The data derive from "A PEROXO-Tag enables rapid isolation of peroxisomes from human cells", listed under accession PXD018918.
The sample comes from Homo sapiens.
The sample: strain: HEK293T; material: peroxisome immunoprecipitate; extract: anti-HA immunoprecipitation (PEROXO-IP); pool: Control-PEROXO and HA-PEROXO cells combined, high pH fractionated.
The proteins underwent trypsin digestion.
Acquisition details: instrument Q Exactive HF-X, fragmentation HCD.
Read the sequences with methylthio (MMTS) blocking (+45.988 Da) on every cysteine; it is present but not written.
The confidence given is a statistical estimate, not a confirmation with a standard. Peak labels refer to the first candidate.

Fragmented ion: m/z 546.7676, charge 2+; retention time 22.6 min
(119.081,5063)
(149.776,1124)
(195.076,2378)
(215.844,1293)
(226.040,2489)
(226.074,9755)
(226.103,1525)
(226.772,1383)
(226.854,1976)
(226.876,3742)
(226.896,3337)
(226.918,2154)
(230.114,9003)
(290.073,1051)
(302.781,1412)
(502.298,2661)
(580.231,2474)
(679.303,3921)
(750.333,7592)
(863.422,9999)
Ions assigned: b2 at 230.114, y4 at 580.231, y5 at 679.303, y6 at 750.333, y7 at 863.422
First choice: TQLAVCQQR [99%]
Mods: only the fixed ones
Calculated mass: 1091.5216 Da
Precursor error: -0.9 ppm
Share of listed intensity explained: 44%
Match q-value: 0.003
Protein's organism: Homo sapiens
Observed mass: 1091.521 Da